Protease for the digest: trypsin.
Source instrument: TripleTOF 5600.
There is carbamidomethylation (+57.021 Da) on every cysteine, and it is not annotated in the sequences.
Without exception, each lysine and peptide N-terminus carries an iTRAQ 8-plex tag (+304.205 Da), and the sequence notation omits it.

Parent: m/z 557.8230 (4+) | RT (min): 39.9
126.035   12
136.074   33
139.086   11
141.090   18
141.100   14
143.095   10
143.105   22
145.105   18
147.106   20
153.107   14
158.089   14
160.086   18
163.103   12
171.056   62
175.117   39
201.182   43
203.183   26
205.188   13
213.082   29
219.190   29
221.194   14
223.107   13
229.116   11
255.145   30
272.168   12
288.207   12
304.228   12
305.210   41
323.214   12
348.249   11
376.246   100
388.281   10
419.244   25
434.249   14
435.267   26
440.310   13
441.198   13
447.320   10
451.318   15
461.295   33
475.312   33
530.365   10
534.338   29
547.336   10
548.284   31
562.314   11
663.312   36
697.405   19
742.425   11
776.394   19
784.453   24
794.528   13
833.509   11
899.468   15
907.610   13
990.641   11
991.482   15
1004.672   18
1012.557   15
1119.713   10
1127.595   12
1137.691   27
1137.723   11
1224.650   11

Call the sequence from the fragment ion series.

The precursor appears at m/z 557.8230 with charge 4+; its neutral mass is 2227.263 Da.

Starting from water plus a proton (19.018), the y series reads from the C-terminus:
y1 175.117: +156.099 = R
y2 288.207: +113.090 = L/I
y3 435.267: +147.060 = F
y4 534.338: +99.071 = V
y5 697.405: +163.067 = Y
y7 899.468: +202.063 = a mass that would fit A + M, or D + S
y8 1012.557: +113.089 = L/I
y9 1127.595: +115.038 = D
y10 1224.650: +97.055 = P
Intact peptide (MH+) less the final y ion: 1003.62 = a gap (residues unknown)

From a start of one proton (1.007), the b ions read from the N-terminal end:
b1 376.246: +375.239 = A with the terminal +304.21
b2 475.312: +99.066 = V
b4 1004.672: +529.360 = a mass that would fit K(+304.21) + P

Sequence with mass gaps: AV(529.360 Da)PDL(202.063 Da)YVFLR. I and L are not distinguished.

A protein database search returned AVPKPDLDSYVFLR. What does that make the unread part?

Gap 529.360 -> PK[iTRAQ8plex] (529.353)
Gap 202.063 -> DS (202.059)
Its calculated mass is 2227.283 Da, and the precursor gives 2227.263.

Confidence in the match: 0.90
Peaks accounted for: Imm-Y at 136.074, y1 at 175.117, y2 at 288.207, a1 at 348.249, b1 at 376.246, y3 at 435.267, internal PDLD at 441.198, a2 at 447.320, b2 at 475.312, y4 at 534.338, y5 at 697.405, y7 at 899.468, b4 at 1004.672, y8 at 1012.557, y9 at 1127.595, y10 at 1224.650